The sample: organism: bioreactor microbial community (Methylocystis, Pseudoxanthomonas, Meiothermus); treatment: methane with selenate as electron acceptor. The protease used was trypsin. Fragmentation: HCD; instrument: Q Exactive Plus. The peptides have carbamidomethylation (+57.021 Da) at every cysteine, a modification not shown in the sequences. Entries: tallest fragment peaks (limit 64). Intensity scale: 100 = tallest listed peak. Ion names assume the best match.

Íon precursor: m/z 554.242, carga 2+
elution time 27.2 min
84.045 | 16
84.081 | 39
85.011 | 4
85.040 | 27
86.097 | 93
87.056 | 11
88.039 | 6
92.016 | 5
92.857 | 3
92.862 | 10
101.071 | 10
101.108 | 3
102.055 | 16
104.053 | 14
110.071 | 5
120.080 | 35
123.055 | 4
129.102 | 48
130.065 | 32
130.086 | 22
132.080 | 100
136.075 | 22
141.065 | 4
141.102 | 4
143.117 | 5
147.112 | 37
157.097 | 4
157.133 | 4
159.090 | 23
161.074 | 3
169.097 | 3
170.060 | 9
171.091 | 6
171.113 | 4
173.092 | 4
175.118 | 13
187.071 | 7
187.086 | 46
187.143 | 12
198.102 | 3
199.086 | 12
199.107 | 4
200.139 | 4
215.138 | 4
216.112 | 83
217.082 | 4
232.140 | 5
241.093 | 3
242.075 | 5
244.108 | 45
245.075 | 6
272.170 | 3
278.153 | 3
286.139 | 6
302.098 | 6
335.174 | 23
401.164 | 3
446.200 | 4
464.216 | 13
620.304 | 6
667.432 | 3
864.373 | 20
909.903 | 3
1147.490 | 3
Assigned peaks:
a2 216.11
y1-H2O 129.10
b2 244.11
immonium K-NH3 84.08
y1 147.11
immonium W 159.09
y3 335.17
y1-NH3 130.09
y8 864.37
immonium E-H2O 84.05
immonium E 102.06
immonium M 104.05
y4 464.22
int DEG 302.10
immonium D 88.04
int EGV 286.14
y6 620.30
y4-H2O 446.20
int DEGV 401.16
immonium K 101.11
y2 278.15
Best candidate: GWDEGVEGMK
Estimated probability: 0.99
Elemental formula: C47H70N12O17S
Calculated mass: 1106.4703 Da
Bonds covered: 6 of 9
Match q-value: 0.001
Stretches of unproven order: G1-W2, D3-E4, G5-V6